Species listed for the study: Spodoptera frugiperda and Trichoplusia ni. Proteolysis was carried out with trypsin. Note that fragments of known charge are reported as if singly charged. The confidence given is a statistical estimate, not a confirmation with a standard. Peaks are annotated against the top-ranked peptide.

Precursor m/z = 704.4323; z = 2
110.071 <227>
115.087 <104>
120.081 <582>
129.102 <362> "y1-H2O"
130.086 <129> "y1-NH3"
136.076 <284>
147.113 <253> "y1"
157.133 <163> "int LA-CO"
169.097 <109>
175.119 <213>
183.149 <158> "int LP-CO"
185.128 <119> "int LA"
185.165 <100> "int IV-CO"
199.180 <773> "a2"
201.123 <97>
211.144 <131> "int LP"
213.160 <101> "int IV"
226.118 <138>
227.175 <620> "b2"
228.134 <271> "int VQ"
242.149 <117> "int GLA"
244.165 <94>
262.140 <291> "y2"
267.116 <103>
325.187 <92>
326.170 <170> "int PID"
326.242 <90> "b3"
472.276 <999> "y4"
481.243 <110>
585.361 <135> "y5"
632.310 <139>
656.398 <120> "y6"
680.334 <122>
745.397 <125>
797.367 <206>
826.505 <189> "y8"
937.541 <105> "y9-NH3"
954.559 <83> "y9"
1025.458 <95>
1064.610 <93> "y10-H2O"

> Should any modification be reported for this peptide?
No modification to report.

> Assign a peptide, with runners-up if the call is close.
IIVQQGLALPIDK (99%)

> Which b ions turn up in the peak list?
b2 and b3.

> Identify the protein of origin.
Uncharacterized protein LOC118264519 (LOC118264519, A0A9R0CXT9, Spodoptera frugiperda), residues 387 to 399 (other genes whose proteins hold it: 2).